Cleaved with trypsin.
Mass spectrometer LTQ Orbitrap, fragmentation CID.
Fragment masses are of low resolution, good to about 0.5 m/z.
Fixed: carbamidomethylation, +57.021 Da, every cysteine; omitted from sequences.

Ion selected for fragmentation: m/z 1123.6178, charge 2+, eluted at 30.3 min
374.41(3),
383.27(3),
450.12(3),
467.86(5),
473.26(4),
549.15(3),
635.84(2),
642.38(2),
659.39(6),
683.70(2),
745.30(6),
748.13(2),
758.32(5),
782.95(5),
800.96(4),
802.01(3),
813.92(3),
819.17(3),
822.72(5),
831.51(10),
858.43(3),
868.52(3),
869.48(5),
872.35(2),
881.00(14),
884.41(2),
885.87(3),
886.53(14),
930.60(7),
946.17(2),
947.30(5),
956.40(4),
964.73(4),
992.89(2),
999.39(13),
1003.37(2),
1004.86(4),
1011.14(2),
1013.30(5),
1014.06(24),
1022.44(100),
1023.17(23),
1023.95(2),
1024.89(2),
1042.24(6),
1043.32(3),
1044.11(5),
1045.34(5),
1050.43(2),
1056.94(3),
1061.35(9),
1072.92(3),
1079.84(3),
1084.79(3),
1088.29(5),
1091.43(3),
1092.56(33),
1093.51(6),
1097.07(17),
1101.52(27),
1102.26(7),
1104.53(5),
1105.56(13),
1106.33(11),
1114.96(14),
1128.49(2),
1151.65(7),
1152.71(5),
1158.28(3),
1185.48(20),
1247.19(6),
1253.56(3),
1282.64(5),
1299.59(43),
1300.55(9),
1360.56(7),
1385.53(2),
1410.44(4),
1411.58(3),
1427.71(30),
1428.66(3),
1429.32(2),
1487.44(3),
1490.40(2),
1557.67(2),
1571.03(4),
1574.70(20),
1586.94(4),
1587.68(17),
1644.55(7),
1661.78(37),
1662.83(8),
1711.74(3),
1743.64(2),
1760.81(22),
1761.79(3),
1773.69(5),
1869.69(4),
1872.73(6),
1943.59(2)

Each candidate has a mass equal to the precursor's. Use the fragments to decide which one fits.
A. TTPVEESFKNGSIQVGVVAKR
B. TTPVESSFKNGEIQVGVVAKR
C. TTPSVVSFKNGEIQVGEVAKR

Answer: C (TTPSVVSFKNGEIQVGEVAKR).

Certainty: 0.99
Fragment ions: y4 473.26, y6 659.39, y7 758.32, y15++ 831.51, y16++ 881.00, y8 886.53, b9 947.30, y9 999.39, y19++ 1022.44, b10 1061.35, y20++ 1072.92, b11-NH3 1101.52, y10 1128.49, y11 1185.48, y12 1299.59, y12 13C 1300.55, b13 1360.56, y13 1427.71, y13 13C 1428.66, y14-NH3 1557.67, y14 1574.70, b15 1587.68, y15 1661.78, y15 13C 1662.83, y16 1760.81, y16 13C 1761.79, b17 1773.69, b18 1872.73